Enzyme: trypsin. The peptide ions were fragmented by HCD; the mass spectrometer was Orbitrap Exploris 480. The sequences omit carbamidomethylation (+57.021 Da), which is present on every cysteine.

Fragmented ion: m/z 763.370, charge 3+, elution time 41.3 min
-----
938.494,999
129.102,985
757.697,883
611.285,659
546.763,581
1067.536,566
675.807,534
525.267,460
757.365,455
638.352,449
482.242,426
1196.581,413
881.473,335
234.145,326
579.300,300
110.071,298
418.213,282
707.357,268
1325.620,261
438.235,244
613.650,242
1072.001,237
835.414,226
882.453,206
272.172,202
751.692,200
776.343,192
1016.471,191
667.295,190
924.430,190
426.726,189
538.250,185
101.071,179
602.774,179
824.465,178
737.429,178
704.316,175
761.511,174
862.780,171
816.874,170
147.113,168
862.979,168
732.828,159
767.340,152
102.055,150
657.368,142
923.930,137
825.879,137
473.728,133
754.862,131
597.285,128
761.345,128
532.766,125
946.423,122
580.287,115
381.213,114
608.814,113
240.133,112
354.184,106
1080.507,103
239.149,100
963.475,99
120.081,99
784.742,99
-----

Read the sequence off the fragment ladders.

The precursor at m/z 763.370, charge 3+, has a neutral mass of 2287.088 Da.

In the y series, reading runs from the C-terminus and begins at water plus a proton (19.018):
y1 147.113: +128.095 = K
y2 234.145: +87.032 = S
y3 381.213: +147.068 = F
y4 438.235: +57.022 = G
y5 525.267: +87.032 = S
y6 638.352: +113.085 = L/I
y ion 881.473: +243.121 = a gap that could be D + K, or R + S
y ion 938.494: +57.021 = G
y ion 1067.536: +129.042 = E
y ion 1196.581: +129.045 = E
y ion 1325.620: +129.039 = E
Delta mass, final y ion to intact peptide (MH+): 962.48 = residues left unassigned

b series | from N-terminus | start H+ (1.007):
b ion 579.300: +578.293 = residues left unassigned
b ion 707.357: +128.057 = Q
b ion 835.414: +128.057 = Q
b ion 963.475: +128.061 = Q

Result: [gap 578.293]QQQEEEG[gap 243.121]LSGFSK, incomplete where a mass is shown. L is written for L/I.

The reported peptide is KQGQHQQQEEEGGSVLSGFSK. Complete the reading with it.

Gap 578.293 -> KQGQH (578.292)
Gap 243.121 -> GSV (243.122)
The whole peptide comes to 2287.083 Da, against 2287.088 measured.

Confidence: 99%
Labelled peaks:
938.494 y10
129.102 y1-H2O
757.697 precursor-NH3³⁺
611.285 b10²⁺
546.763 b9²⁺
1067.536 y11
675.807 b11²⁺
525.267 y5
757.365 precursor-H2O³⁺
638.352 y6
482.242 b8²⁺
1196.581 y12
881.473 y9
234.145 y2
579.300 b5
110.071 immonium H
418.213 b7²⁺
707.357 b6
1325.620 y13
438.235 y4
835.414 b7
776.343 b14²⁺
1016.471 y19²⁺
667.295 b11-NH3²⁺
924.430 y17²⁺ iso1
538.250 b9-NH3²⁺
101.071 immonium Q
602.774 b10-NH3²⁺
704.316 b12²⁺
816.874 b15-H2O²⁺
147.113 y1
732.828 b13²⁺
767.340 b14-H2O²⁺
102.055 immonium E
923.930 y17²⁺
825.879 b15²⁺
473.728 b8-NH3²⁺
381.213 y3
240.133 b2-NH3
354.184 b6²⁺
1080.507 y20²⁺
239.149 b2-H2O
963.475 b8
120.081 b2-H2O²⁺